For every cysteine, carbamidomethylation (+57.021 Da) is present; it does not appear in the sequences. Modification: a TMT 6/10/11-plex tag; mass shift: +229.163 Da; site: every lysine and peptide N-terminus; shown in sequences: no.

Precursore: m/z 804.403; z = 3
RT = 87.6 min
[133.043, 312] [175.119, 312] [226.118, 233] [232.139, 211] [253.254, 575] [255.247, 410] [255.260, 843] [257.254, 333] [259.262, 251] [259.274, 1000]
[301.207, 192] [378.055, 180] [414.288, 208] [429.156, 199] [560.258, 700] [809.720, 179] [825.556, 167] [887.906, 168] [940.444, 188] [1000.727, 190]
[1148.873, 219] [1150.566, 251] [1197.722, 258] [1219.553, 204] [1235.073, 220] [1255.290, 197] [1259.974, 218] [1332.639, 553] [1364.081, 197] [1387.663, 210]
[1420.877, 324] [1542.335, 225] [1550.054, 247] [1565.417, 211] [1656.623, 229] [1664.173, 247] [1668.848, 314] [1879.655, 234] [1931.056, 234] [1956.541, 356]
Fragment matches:
immonium C(cam)	133.043
y1	175.119
b1	301.207
b2	414.288
y4	560.258
y10	1219.553
y11	1332.639
Call: AICRPHDLSACLVEPQCR
Confidence: high, 85%
Also possible: none
Explained intensity: 21%
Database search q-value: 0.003
Source protein: Uncharacterized protein (MGAL_10B054671, A0A8B6E647)
Position in protein: 858-875
Organism: Mytilus galloprovincialis
Order taken from the database: C3-D7, S9-E14, P15-C17

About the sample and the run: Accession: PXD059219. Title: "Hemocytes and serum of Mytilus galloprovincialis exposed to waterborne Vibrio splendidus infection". Taxon: Mytilus galloprovincialis. Proteins were proteolysed with trypsin. The instrument in this experiment was LTQ Orbitrap Elite.